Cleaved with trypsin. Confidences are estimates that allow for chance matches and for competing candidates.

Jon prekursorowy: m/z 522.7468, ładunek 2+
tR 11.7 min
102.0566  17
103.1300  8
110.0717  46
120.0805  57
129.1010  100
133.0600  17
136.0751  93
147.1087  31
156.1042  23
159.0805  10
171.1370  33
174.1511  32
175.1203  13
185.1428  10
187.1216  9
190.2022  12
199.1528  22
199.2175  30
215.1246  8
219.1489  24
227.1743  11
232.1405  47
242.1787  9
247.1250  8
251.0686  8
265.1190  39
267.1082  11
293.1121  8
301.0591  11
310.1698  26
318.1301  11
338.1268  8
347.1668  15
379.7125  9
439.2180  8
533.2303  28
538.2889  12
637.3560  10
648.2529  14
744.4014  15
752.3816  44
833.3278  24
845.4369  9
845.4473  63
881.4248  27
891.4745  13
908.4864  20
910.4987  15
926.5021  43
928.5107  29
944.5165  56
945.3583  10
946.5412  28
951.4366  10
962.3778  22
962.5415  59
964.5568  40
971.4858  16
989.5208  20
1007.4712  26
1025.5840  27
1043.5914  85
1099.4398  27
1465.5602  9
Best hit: YEDVVEYK
Confidence: highly likely
Other contenders: none
Mods: none
Theoretical neutral mass: 1043.4811 Da
Share of listed intensity explained: 21%
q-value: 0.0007
Observed mass: 1043.479 Da
Peak identities: 129.1010 = y1-H2O | 136.0751 = immonium Y | 265.1190 = a2 | 293.1121 = b2 | 439.2180 = y3 | 538.2889 = y4 | 637.3560 = y5 | 752.3816 = y6 | 881.4248 = y7